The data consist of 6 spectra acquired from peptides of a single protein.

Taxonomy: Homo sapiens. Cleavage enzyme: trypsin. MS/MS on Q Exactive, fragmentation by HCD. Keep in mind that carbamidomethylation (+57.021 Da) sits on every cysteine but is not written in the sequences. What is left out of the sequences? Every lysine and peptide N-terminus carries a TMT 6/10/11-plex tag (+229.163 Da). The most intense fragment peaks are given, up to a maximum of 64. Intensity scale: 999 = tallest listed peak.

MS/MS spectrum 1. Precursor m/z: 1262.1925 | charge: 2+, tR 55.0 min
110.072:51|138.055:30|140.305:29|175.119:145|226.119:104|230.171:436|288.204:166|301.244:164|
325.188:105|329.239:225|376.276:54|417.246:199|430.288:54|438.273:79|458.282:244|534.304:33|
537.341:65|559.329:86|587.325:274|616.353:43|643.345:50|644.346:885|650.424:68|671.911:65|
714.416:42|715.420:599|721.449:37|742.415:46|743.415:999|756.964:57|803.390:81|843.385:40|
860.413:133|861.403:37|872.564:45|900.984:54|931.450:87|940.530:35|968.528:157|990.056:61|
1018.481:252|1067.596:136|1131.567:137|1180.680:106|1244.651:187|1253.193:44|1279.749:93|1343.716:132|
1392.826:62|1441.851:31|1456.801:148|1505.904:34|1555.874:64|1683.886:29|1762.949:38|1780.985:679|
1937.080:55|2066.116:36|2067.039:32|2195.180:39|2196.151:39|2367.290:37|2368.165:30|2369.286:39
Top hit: VEEGVPQVLVLISAGPSSDEIR (good, 90%)
Peak identities: 175.119 y1, 288.204 y2, 417.246 y3, 803.390 y7, 860.413 y8, 931.450 y9, 1018.481 y10, 1131.567 y11, 1244.651 y12, 1343.716 y13, 1456.801 y14, 1555.874 y15, 1780.985 y17, 940.530 y18++, 1937.080 y19, 2066.116 y20, 329.239 b1, 458.282 b2, 587.325 b3, 644.346 b4, 743.415 b5, 968.528 b7, 1067.596 b8, 1180.680 b9, 1279.749 b10, 1392.826 b11, 843.385 y8-NH3, 301.244 a1, 430.288 a2, 559.329 a3, 616.353 a4, 715.420 a5, 1253.193 precursor-H2O++, 226.119 int. PQ, 325.188 int. VPQ, 438.273 int. PQVL, 537.341 int. PQVLV, 650.424 int. PQVLVL, 230.171 intact tag

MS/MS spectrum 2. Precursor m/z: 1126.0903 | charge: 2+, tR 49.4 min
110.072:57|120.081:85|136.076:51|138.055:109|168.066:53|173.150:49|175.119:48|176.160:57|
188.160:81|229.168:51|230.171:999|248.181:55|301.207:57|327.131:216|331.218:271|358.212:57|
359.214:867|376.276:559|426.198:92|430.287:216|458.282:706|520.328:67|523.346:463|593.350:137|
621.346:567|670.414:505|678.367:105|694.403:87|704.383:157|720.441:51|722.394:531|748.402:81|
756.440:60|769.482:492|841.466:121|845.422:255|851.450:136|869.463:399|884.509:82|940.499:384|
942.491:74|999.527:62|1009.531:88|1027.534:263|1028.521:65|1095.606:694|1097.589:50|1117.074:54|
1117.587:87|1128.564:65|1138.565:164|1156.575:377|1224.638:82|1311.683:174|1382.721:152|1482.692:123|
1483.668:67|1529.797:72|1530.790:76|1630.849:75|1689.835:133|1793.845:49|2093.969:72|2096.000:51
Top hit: EVYTFASEPNDVFFK (firm, 99%)
Peak identities: 376.276 y1, 523.346 y2, 670.414 y3, 769.482 y4, 884.509 y5, 1095.606 y7, 1224.638 y8, 1311.683 y9, 1382.721 y10, 1529.797 y11, 1630.849 y12, 359.214 b1, 458.282 b2, 621.346 b3, 722.394 b4, 869.463 b5, 940.499 b6, 1027.534 b7, 1156.575 b8, 1482.692 b11, 704.383 b4-H2O, 851.450 b5-H2O, 1009.531 b7-H2O, 1138.565 b8-H2O, 331.218 a1, 430.287 a2, 593.350 a3, 694.403 a4, 841.466 a5, 1117.587 precursor-NH3++, 327.131 int. PND, 426.198 int. PNDV, 120.081 Imm-F, 136.076 Imm-Y, 230.171 intact tag, 1530.790 y11 iso1

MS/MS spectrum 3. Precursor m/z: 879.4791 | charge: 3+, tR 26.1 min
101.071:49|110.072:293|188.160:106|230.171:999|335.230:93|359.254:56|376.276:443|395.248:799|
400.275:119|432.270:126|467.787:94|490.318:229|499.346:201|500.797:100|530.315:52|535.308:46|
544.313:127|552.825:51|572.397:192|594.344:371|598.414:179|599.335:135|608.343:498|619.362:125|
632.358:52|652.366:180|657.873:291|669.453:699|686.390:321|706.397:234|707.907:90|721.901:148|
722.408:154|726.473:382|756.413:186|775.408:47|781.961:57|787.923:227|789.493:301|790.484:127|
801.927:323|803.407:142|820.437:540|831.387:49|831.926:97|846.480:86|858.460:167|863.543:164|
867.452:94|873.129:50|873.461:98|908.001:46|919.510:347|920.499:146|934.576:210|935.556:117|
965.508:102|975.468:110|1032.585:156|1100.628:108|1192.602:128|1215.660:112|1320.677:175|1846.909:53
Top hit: VAVVQHAPSESVDNASM[Oxidation]PPVK (firm, 99%)
Peak identities: 376.276 y1, 572.397 y3, 669.453 y4, 335.230 y4++, 803.407 y13++, 400.275 b2, 499.346 b3, 598.414 b4, 726.473 b5, 863.543 b6, 432.270 b6++, 934.576 b7, 467.787 b7++, 831.926 b14++, 867.452 b15++, 359.254 y1-NH3, 1100.628 b9-H2O, 858.460 b15-H2O++, 873.461 precursor-H2O+++, 101.071 Imm-Q, 110.072 Imm-H, 230.171 intact tag

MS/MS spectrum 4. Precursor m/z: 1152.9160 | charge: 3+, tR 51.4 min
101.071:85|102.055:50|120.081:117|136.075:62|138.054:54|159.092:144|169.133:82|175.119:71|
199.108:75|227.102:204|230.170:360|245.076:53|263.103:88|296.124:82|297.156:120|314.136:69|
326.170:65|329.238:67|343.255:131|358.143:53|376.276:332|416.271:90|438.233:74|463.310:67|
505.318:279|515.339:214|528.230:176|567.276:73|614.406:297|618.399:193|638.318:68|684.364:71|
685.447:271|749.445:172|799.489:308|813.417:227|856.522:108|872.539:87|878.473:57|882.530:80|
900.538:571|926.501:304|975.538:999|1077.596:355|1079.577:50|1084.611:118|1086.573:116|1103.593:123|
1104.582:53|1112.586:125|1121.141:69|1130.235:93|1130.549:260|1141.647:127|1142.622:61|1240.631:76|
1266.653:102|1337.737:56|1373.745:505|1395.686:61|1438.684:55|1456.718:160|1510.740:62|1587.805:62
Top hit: VSVVANTPSGPVEAFDFDEYQPEMLEK (firm, 99%)
Peak identities: 376.276 y1, 505.318 y2, 618.399 y3, 749.445 y4, 878.473 y5, 975.538 y6, 1103.593 y7, 1266.653 y8, 1395.686 y9, 1510.740 y10, 329.238 b1, 416.271 b2, 515.339 b3, 614.406 b4, 685.447 b5, 799.489 b6, 900.538 b7, 1084.611 b9, 1141.647 b10, 1337.737 b12, 1086.573 y7-NH3, 882.530 b7-H2O, 872.539 a7, 199.108 int. TP, 227.102 int. PE, 245.076 int. DE, 263.103 int. FD, 326.170 int. PVE, 358.143 int. PEM, 438.233 int. PSGPV, 567.276 int. PSGPVE, 101.071 Imm-Q, 102.055 Imm-E, 120.081 Imm-F, 136.075 Imm-Y, 230.170 intact tag

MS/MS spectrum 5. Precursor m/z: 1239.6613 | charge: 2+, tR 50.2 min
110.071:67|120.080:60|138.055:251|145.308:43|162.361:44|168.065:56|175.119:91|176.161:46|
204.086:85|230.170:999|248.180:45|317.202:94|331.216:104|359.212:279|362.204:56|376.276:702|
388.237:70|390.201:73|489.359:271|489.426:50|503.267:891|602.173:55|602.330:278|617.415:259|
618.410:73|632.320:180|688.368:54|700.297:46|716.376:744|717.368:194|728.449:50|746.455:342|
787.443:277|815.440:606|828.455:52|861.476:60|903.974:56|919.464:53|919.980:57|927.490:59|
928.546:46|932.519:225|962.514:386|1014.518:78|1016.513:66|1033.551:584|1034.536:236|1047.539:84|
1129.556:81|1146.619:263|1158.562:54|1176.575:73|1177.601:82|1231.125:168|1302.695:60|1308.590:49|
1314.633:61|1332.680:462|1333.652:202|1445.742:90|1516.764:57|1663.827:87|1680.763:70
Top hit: SADVNVFAIGVEDADEGALK (firm, 99%)
Peak identities: 376.276 y1, 489.359 y2, 617.415 y4, 746.455 y5, 861.476 y6, 932.519 y7, 1047.539 y8, 1176.575 y9, 1332.680 y11, 1445.742 y12, 317.202 b1, 388.237 b2, 503.267 b3, 602.330 b4, 716.376 b5, 815.440 b6, 962.514 b7, 1033.551 b8, 1146.619 b9, 1302.695 b11, 728.449 y5-H2O, 1158.562 y9-H2O, 1016.513 b8-NH3, 787.443 a6, 1231.125 precursor-NH3++, 120.080 Imm-F, 230.170 intact tag

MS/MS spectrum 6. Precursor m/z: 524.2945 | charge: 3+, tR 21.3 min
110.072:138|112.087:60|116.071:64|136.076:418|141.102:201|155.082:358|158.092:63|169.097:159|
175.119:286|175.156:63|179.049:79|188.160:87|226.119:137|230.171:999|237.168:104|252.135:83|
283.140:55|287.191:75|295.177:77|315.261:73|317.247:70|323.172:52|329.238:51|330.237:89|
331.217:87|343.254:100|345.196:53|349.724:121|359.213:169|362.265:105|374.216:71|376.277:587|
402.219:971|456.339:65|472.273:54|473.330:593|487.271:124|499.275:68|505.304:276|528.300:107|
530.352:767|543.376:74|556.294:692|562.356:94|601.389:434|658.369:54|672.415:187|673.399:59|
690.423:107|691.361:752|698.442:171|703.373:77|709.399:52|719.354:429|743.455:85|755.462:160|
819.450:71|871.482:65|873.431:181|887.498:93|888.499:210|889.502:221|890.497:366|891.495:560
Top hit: GDPGYPGPAGPK (firm, 99%)
Peak identities: 376.277 y1, 473.330 y2, 237.168 y2++, 530.352 y3, 601.389 y4, 698.442 y5, 349.724 y5++, 755.462 y6, 287.191 b1, 402.219 b2, 499.275 b3, 556.294 b4, 719.354 b5, 873.431 b7, 528.300 a4, 691.361 a5, 141.102 int. PA-CO, 155.082 int. PG, 169.097 int. PA, 226.119 int. GPA, 252.135 int. PGP, 283.140 int. GPAG, 323.172 int. PGPA, 136.076 Imm-Y, 230.171 intact tag

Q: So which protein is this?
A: Collagen alpha-3(VI) chain (COL6A3, P12111).